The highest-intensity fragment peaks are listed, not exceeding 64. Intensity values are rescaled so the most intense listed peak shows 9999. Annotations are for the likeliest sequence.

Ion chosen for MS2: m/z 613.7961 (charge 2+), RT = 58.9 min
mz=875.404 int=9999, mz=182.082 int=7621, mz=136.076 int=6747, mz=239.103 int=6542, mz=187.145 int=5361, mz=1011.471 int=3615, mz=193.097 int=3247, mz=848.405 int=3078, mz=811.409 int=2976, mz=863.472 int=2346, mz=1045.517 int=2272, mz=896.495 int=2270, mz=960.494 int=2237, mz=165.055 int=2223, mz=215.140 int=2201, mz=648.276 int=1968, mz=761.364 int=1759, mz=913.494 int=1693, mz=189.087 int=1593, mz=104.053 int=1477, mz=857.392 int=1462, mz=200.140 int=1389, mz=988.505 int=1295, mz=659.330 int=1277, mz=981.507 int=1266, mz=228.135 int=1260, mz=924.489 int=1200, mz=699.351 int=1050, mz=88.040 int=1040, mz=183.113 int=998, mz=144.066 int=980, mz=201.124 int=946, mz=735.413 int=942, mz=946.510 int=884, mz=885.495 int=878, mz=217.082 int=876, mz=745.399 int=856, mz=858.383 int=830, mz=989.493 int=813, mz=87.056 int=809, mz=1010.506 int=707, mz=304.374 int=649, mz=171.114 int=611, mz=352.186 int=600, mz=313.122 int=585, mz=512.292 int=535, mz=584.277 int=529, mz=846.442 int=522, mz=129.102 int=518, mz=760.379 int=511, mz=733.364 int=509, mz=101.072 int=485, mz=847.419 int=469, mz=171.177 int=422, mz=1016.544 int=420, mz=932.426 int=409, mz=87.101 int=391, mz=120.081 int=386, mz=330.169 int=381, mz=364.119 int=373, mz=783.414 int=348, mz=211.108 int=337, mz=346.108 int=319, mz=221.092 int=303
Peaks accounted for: y1 182.08, y2 239.10, y3 352.19, y6 735.41, y7 863.47, y8 1010.51, b2 217.08, b3 364.12, b5 648.28, b6 761.36, b7 875.40, b8 988.51, b9 1045.52, y2-H2O 221.09, y7-NH3 846.44, y8-CH4SO 946.51, b3-H2O 346.11, b5-CH4SO 584.28, b7-CH4SO 811.41, b7-H2O 857.39, b7-NH3 858.38, b8-CH4SO 924.49, b9-CH4SO 981.51, a1 88.04, a2 189.09, a6 733.36, a8 960.49, int IG 171.11, int LN-CO 200.14, int LN 228.14, int QRLN 512.29, immonium N 87.06, immonium Q 101.07, immonium M 104.05, immonium Y 136.08
Top candidate: DTM(+15.99)QRLNIGY
Confidence: 99%
Also possible: none in contention
PTMs: oxidation on M3 | Elemental formula: C51H83N15O18S | Matched intensity: 64% | Backbone bonds with an ion: 8 of 9 | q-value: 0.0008 | Organism: Homo sapiens

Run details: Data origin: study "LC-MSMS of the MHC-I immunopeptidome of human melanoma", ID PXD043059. Sample: Homo sapiens. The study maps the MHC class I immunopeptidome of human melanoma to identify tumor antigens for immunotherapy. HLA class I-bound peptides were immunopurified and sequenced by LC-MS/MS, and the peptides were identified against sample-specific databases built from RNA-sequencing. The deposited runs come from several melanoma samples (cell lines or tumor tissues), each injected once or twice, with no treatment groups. Sample conditions: extract: MHC class I immunoprecipitated peptides. No protease was added before measurement. The instrument was orbitrap.